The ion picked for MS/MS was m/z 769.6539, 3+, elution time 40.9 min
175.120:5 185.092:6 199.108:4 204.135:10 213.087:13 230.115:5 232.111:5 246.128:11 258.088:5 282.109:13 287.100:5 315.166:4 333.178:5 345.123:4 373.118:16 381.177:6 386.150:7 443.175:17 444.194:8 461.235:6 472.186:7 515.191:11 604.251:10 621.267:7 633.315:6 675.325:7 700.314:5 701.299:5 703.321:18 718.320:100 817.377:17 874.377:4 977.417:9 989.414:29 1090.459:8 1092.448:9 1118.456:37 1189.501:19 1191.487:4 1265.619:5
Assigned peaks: y2 (204.135), y3 (333.178), y4 (461.235), y5 (621.267), y6 (718.320), y8 (977.417), y9 (1092.448), y10 (1189.501), b5 (604.251), b6 (703.321), b8 (874.377), b9 (989.414), b10 (1118.456), y3-H2O (315.166), y6-H2O (700.314), y6-NH3 (701.299), a6 (675.325), a10 (1090.459), PD-CO internal (185.092), PD internal (213.087), NGD internal (287.100), PDC(+57.02) internal (373.118), PC(+57.02)Q internal (386.150), PDC(+57.02)V internal (472.186), PC(+57.02)QE internal (515.191)
Assignment: ARDC(+57.02)TVNGDEPDC(+57.02)VPC(+57.02)QEGK (99%)
PTMs: carbamidomethylation on C4, carbamidomethylation on C13 and carbamidomethylation on C16
Calculated mass: 2305.9362 Da
Precursor mass error: +1.6 ppm
Bonds covered: 12 of 19
From protein: Tumor necrosis factor receptor superfamily member 6 (FAS, P25445)
Species: Homo sapiens
Residues whose order the peaks leave open: A1-T5, N7-G8, C13-V14, G19-K20

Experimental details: The sample derives from Homo sapiens. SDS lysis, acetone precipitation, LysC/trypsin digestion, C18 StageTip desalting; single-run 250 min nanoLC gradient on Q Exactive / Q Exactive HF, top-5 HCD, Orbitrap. Recorded for this sample: material: cell line; strain: CAOV3. Digestion enzyme: trypsin. For these spectra the fragmentation method was HCD.